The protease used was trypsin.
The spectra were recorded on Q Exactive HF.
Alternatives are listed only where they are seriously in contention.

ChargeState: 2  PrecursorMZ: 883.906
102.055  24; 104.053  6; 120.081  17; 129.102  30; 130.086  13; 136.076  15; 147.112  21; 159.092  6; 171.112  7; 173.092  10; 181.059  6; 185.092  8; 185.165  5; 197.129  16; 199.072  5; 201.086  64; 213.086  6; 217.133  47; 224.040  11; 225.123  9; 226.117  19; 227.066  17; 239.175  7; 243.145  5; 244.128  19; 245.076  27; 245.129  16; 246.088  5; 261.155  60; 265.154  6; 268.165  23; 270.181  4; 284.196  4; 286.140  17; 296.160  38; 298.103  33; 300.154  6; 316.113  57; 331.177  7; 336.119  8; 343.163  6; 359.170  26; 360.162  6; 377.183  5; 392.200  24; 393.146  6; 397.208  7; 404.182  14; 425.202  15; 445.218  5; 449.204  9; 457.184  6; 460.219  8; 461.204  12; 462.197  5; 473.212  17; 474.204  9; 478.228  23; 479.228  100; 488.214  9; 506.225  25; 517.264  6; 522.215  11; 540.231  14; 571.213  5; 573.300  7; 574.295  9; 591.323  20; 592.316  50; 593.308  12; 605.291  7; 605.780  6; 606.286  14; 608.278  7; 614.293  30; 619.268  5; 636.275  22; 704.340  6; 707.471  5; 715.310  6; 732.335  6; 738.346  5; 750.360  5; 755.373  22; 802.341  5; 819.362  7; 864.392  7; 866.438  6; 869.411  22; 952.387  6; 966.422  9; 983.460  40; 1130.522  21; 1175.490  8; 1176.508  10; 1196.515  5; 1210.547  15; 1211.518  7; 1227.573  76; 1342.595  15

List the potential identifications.
[-17.0265]-QLAEDPFNNYLSMNK
Conf.: 99%
Other contenders: none

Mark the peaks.
imm E = 102.055 | imm M = 104.053 | imm F = 120.081 | y1-H2O = 129.102 | y1-NH3 = 130.086 | imm Y = 136.076 | y1 = 147.112 | int(AE-CO) = 173.092 | int(DP-CO) = 185.092 | a2 = 197.129 | int(AE) = 201.086 | int(DP) = 213.086 | int(PF-CO) = 217.133 | b2 = 225.123 | int(ED-H2O) = 227.066 | y2-H2O = 243.145 | y2-NH3 = 244.128 | int(ED) = 245.076 | int(PF) = 245.129 | int(MN) = 246.088 | y2 = 261.155 | a3 = 268.165 | b3 = 296.160 | int(AED-H2O) = 298.103 | int(AED) = 316.113 | int(PFN) = 359.170 | y3 = 392.200 | a4 = 397.208 | b4 = 425.202 | y4-NH3 = 462.197 | int(PFNN) = 473.212 | int(NYLS) = 478.228 | y4 = 479.228 | b5-H2O = 522.215 | b5 = 540.231 | y5-H2O = 574.295 | y5 = 592.316 | y10-H2O²⁺ = 605.291 | y10-NH3²⁺ = 605.780 | y10²⁺ = 614.293 | b6-H2O = 619.268 | int(PFNNY) = 636.275 | y6-NH3 = 738.346 | y6 = 755.373 | y7 = 869.411 | y8-NH3 = 966.422 | y8 = 983.460 | y9 = 1130.522 | b10 = 1175.490 | y10-NH3 = 1210.547 | y10 = 1227.573 | y11 = 1342.595

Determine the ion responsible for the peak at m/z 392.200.
The ion observed at m/z 392.200 is y3. It represents the last 3 residues (MNK), charge 1+.

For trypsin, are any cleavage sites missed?
None.